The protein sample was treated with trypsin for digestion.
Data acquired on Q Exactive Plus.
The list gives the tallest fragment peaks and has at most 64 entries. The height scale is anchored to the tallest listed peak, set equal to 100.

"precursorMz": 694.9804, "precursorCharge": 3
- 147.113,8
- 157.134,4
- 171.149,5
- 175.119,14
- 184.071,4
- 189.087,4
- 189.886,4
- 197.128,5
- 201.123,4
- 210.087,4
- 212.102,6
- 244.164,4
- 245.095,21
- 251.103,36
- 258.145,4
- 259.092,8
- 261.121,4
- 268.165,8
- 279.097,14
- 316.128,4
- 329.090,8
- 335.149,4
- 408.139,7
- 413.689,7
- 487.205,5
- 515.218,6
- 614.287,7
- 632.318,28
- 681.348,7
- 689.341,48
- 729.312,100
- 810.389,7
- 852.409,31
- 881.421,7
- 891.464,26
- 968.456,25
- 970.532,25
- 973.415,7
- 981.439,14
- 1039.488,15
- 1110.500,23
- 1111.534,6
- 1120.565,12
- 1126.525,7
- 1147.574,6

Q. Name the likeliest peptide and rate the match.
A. RNEDVDPM[Oxidation]AASAEYELEK
P(correct): 99%

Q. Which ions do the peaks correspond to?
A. y1 at 147.113, y2-H2O at 258.145, b7²⁺ at 413.689, b8²⁺ at 487.205, b4 at 515.218, b5 at 614.287, y5 at 681.348, b6 at 729.312, y6 at 810.389, y7 at 881.421, y8 at 968.456, b8 at 973.415, y9 at 1039.488

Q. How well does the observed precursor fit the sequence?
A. Compared with the calculated m/z (694.9810), the error amounts to -0.9 ppm.